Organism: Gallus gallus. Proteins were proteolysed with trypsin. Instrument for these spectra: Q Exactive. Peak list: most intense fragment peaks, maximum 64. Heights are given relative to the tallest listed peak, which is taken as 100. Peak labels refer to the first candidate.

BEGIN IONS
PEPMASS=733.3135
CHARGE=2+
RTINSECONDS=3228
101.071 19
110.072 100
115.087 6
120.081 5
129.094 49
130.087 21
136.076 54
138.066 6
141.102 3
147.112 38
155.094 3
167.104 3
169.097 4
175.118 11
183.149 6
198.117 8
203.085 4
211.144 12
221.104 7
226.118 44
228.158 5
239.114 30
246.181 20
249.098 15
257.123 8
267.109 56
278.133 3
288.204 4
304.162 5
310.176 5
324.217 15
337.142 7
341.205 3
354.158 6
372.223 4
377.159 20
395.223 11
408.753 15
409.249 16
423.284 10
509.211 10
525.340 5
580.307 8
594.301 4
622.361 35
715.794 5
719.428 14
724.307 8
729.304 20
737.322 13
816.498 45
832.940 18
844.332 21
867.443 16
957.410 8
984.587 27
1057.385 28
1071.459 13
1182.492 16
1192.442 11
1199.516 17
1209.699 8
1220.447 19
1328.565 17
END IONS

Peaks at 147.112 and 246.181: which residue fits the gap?
The difference is 99.069, which corresponds to valine (V), residue mass 99.068.

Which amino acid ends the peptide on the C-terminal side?
Lysine, written K.

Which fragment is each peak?
110.07 is immonium H, 267.11 is b2, 136.08 is immonium Y, 147.11 is y1, 239.11 is a2, 1057.39 is b10, 130.09 is y1-NH3, 844.33 is y8, 377.16 is b3-H2O, 729.30 is y7, 246.18 is y2, 1220.45 is b11, 101.07 is immonium Q, 1328.57 is y12, 1199.52 is y11, 409.25 is y3, 1182.49 is y11-NH3, 249.10 is b2-H2O, 1071.46 is y10, 737.32 is b6, 509.21 is b4, 957.41 is y9, 580.31 is y6, 724.31 is precursor-H2O^2+

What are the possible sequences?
{"HEQNIDC(+45.99)GGGYVK": "99%"}

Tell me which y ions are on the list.
y1, y2, y3, y6, y7, y8, y9, y10, y11 and y12.

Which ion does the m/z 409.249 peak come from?
mz=409.249; ion=y3; description=the last 3 residues (YVK), charge 1+